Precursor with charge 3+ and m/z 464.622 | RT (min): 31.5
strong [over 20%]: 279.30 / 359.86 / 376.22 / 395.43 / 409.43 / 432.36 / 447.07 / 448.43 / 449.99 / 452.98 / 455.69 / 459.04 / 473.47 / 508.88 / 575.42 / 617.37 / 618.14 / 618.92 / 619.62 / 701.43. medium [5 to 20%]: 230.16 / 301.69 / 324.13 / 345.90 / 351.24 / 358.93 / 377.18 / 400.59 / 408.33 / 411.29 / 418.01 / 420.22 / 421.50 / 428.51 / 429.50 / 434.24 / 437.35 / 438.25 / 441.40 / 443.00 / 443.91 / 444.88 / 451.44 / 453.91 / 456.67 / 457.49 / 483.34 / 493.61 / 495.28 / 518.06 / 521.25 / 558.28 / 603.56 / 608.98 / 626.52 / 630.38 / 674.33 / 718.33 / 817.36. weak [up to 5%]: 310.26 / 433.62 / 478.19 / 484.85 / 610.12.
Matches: {"[TMT6plex]-RGGFAVQAK[TMT6plex]": "99%"}
Molecular formula: C57[13C]8H108N16[15N]2O15; Monoisotopic mass: 1390.8451 Da; Backbone bonds with an ion: 6 of 8; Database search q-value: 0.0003; Protein's organism: Homo sapiens; Observed mass: 1390.844 Da; Stretches of unproven order: R1-G2, G3-F4
What each peak is: y1 = 376.22, y3 = 575.42, y4 = 674.33, b2 = 443.00, b4++ = 324.13, b5 = 718.33, b5++ = 359.86, b6 = 817.36, b6++ = 409.43, b7++ = 473.47, b8++ = 508.88, y3-NH3 = 558.28, y2 or y6++ = 447.07, y1 M+1 = 377.18, b2 M+1 = 443.91

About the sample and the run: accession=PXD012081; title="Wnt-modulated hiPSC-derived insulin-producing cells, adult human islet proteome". The sample originates from Homo sapiens. Sample conditions: run type: fraction series; material: hiPSC-derived pancreatic endocrine cells and adult pancreatic islets (mixed in TMT pool); extract: basic pH reversed-phase peptide fraction. Peptides were generated by digestion with trypsin. Spectra were recorded on Orbitrap Fusion using CID fragmentation. Fragment tolerance: 0.5 m/z.